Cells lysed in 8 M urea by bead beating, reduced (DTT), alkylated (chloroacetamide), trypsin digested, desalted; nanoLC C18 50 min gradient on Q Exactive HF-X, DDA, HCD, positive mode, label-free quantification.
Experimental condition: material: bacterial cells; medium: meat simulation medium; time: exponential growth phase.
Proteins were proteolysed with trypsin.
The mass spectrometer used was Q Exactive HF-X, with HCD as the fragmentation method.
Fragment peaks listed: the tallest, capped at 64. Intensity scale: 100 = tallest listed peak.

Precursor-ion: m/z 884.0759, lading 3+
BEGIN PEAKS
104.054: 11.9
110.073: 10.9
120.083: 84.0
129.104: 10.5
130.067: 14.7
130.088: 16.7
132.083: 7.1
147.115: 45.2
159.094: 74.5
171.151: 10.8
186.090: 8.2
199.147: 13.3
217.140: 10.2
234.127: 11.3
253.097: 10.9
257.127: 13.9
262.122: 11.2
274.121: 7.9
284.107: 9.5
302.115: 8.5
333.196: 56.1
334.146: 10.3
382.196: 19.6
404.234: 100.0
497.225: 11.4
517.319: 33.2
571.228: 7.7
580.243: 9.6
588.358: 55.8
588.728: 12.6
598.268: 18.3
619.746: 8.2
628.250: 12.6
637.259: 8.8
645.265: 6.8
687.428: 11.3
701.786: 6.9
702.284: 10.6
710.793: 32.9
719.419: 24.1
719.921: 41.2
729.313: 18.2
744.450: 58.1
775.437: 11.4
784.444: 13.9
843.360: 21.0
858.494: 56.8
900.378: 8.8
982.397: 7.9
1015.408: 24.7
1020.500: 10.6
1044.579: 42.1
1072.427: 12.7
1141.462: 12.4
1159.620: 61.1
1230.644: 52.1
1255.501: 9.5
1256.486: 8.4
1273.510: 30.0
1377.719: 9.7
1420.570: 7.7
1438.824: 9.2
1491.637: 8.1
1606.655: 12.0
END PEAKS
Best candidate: MIHDTMNGDGSNFADWNGVAIAWK, very high, 99%
Chemical formula: C116H168N32O36S2 | Mass error: +12.0 ppm | Matched intensity: 79% | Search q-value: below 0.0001 | Order not fixed by the main ion series: M1-H3, S11-N12, A14-D15
Ions assigned: 104.054 imm. M | 110.073 imm. H | 120.083 imm. F | 129.104 y1-H2O | 130.088 y1-NH3 | 147.115 y1 | 159.094 imm. W | 217.140 a2 | 234.127 NF-CO internal | 253.097 HD internal | 262.122 NF internal | 274.121 DW-CO internal | 302.115 DW internal | 333.196 y2 | 334.146 FAD internal | 382.196 b3 | 404.234 y3 | 497.225 b4 | 517.319 y4 | 571.228 b11-H2O++ | 588.358 y5 | 598.268 b5 | 628.250 b12-H2O++ | 637.259 b12++ | 687.428 y6 | 701.786 b13-H2O++ | 702.284 b13-NH3++ | 710.793 b13++ | 729.313 b6 | 744.450 y7 | 843.360 b7 | 858.494 y8 | 900.378 b8 | 982.397 b18++ | 1015.408 b9 | 1044.579 y9 | 1072.427 b10 | 1141.462 b11-H2O | 1230.644 y11 | 1255.501 b12-H2O | 1256.486 b12-NH3 | 1273.510 b12 | 1377.719 y12 | 1420.570 b13 | 1606.655 b15